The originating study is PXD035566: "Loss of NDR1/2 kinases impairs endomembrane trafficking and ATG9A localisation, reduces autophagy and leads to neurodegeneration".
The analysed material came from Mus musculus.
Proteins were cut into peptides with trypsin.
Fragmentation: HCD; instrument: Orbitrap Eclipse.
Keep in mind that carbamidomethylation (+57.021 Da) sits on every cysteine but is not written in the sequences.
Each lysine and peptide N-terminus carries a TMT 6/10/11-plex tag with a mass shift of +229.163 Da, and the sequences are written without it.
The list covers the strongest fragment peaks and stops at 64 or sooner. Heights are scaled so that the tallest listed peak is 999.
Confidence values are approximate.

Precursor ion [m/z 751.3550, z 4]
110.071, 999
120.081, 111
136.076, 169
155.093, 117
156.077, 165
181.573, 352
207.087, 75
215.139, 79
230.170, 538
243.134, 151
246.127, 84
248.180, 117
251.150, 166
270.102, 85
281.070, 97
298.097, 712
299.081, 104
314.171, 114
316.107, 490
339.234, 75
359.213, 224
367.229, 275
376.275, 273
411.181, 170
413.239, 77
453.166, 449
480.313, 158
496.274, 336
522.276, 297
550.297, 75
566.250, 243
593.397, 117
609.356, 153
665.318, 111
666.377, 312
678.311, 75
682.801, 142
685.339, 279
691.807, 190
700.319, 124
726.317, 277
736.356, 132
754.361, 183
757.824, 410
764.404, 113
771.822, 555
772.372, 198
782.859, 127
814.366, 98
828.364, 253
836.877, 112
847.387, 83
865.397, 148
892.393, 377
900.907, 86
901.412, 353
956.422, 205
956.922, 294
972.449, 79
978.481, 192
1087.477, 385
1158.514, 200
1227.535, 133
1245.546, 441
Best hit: EYYSEADASHCIQQILEAVLHCH
How sure: 99%
Mods: only the fixed ones
Molecular formula: C127[13C]4H197N34[15N]O42S2
Calculated monoisotopic mass: 3001.3901 Da
Share of listed intensity explained: 70%
Precursor neutral mass: 3001.391 Da
Specificity: one end was not made by the enzyme
Order taken from the database: none
Labelled peaks:
- imm. H, 110.071
- y2-H2O, 298.097
- b11^2, 771.822
- intact tag, 230.170
- y2, 316.107
- y3, 453.166
- b9, 1245.546
- b7, 1087.477
- b13^2, 892.393
- b5, 901.412
- b2, 522.276
- b14^2 iso1, 956.922
- b3, 685.339
- b12^2, 828.364
- y4, 566.250
- b1, 359.213
- b14^2, 956.422
- b8, 1158.514
- b4, 772.372
- y8, 978.481
- b10^2, 691.807
- b4-H2O, 754.361
- int(HCI), 411.181
- imm. Y, 136.076
- int(LH), 251.150
- y1, 156.077
- int(LE), 243.134
- y7, 865.397
- b10-H2O^2, 682.801
- b9-H2O, 1227.535
- y6, 736.356
- int(LEA), 314.171
- y5, 665.318
- y6^3, 246.127
- y7-H2O, 847.387
- b6, 972.449
- int(LE-CO), 215.139
- int(LEAV), 413.239